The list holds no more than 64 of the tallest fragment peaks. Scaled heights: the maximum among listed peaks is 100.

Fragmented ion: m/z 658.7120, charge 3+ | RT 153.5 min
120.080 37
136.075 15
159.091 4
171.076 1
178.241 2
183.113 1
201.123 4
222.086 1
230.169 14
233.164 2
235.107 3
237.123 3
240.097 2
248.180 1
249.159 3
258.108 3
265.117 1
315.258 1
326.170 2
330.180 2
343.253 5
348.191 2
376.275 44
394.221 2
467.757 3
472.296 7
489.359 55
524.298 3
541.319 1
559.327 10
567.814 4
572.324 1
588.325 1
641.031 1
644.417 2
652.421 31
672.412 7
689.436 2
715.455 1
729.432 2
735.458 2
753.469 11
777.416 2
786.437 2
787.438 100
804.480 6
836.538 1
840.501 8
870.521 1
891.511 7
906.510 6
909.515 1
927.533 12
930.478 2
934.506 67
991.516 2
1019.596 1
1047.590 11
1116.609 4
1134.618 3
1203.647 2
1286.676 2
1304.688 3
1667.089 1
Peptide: [+229.1629]-LESLDFLSSTYLK[+229.1629]
Conf.: very high
Modified residues: a TMT 6/10/11-plex tag on the N-terminus and a TMT 6/10/11-plex tag on K13; Elemental formula: C86[13C]8H150N16[15N]2O27; Theoretical neutral mass: 1973.1127 Da; Error: +0.7 ppm; Explained intensity: 87%; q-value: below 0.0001; Protein: N-acetylneuraminate lyase (NPL, A0ABI7WEC0); Location: 300-312; Taxon: Felis catus
What each peak is: {"imm(F)": 120.080, "imm(Y)": 136.075, "int SL-H2O": 183.113, "int SL": 201.123, "whole tag": 230.169, "int TY-CO": 237.123, "int TY": 265.117, "a1": 315.258, "int FLS-H2O": 330.180, "b1": 343.253, "int FLS": 348.191, "y1": 376.275, "b2": 472.296, "y2": 489.359, "b3-H2O": 541.319, "b3": 559.327, "a4": 644.417, "y3": 652.421, "b4": 672.412, "y4-H2O": 735.458, "y4": 753.469, "b5": 787.438, "y5": 840.501, "a6": 906.510, "y6-H2O": 909.515, "y6": 927.533, "b6": 934.506, "a7": 1019.596, "b7": 1047.590, "b8-H2O": 1116.609, "b8": 1134.618, "b9-H2O": 1203.647, "b10-H2O": 1304.688}

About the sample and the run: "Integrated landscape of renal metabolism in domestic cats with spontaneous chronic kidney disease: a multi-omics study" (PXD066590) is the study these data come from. The sample derives from Felis catus. Experimental condition: material: kidney cortex. Peptides were generated by digestion with trypsin. The instrument was Orbitrap Fusion Lumos.